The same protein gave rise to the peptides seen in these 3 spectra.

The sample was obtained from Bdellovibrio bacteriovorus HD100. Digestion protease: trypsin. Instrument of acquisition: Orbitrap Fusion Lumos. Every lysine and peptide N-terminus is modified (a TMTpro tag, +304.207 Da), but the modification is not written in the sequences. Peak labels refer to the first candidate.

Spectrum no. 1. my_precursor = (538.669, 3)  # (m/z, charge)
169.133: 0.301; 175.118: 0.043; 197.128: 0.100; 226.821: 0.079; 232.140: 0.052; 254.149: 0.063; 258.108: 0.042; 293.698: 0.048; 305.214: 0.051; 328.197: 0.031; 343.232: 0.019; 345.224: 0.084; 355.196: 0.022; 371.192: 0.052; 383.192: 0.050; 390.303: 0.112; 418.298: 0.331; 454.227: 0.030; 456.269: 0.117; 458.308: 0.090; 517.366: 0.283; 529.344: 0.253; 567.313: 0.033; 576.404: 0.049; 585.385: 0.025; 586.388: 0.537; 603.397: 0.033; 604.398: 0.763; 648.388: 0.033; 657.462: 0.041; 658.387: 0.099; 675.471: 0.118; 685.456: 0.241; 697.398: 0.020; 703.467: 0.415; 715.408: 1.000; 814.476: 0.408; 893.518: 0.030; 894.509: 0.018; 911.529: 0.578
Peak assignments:
y1: 175.118
y2: 232.140
y3: 345.224
y4: 458.308
y5: 529.344
y6: 658.387
y7: 715.408
y8: 814.476
y9: 911.529
y9²⁺: 456.269
b1: 418.298
b2: 517.366
b3: 604.398
b4: 703.467
y3-NH3: 328.197
y7-H2O: 697.398
y9-H2O: 893.518
y9-NH3: 894.509
b3-H2O: 586.388
b4-H2O: 685.456
a1: 390.303
a3: 576.404
a4: 675.471
internal VP-CO: 169.133
internal VP: 197.128
internal PVG: 254.149
internal GEA: 258.108
internal GEAL: 371.192
internal PVGE: 383.192
internal PVGEA: 454.227
internal PVGEAL: 567.313
intact tag: 305.214
Likeliest peptide: IVSVPVGEALLGR, 99%

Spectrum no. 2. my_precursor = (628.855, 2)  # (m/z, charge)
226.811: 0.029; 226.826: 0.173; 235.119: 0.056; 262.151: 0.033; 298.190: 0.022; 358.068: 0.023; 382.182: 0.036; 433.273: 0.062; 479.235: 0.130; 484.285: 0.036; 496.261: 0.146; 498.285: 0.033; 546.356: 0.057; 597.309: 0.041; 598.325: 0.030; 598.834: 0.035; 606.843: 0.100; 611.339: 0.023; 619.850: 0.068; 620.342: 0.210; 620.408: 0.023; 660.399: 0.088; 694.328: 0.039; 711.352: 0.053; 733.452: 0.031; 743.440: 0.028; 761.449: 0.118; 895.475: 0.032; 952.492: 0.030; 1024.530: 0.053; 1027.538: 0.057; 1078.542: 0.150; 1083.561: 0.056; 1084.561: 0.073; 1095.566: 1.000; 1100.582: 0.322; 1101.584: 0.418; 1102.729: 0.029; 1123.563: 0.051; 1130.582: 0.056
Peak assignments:
y2: 262.151
y4: 496.261
y5: 597.309
y6: 711.352
y8: 895.475
b2: 433.273
b3: 546.356
b4: 660.399
b5: 761.449
b7²⁺: 498.285
y3-NH3: 382.182
y4-NH3: 479.235
y6-NH3: 694.328
b5-H2O: 743.440
a5: 733.452
prec-H2O²⁺: 619.850
prec-NH3²⁺: 620.342
Likeliest peptide: GAINTPHSR, 99%

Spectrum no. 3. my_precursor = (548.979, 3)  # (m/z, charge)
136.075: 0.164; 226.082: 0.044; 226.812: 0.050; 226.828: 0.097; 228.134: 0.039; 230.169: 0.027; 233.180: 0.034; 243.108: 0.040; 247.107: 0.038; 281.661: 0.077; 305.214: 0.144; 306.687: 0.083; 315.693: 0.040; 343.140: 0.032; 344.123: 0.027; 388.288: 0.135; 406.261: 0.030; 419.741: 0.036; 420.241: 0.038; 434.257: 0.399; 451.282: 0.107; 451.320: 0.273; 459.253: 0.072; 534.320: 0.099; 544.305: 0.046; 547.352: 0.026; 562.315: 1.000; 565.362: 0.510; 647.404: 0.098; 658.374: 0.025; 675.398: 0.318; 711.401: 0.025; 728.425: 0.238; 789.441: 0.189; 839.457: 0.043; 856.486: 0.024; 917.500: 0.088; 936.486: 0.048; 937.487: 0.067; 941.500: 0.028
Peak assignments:
y1: 451.320
y2: 565.362
y3: 728.425
y4: 856.486
b1: 434.257
b2: 562.315
b3: 675.398
b4: 789.441
b5: 917.500
y2-H2O: 547.352
y3-NH3: 711.401
y4-NH3: 839.457
b2-H2O: 544.305
b3-NH3: 658.374
a1: 406.261
a2: 534.320
a3: 647.404
internal IN: 228.134
internal NQ: 243.108
immonium Y: 136.075
intact tag: 305.214
Likeliest peptide: EQINQYNK, 99%

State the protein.
ATP synthase subunit alpha (atpA, Q6MGM5).

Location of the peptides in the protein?
EQINQYNK (16-23), IVSVPVGEALLGR (96-108), GAINTPHSR (121-129).

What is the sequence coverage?
Sequence coverage is 6% (30 of 507 residues).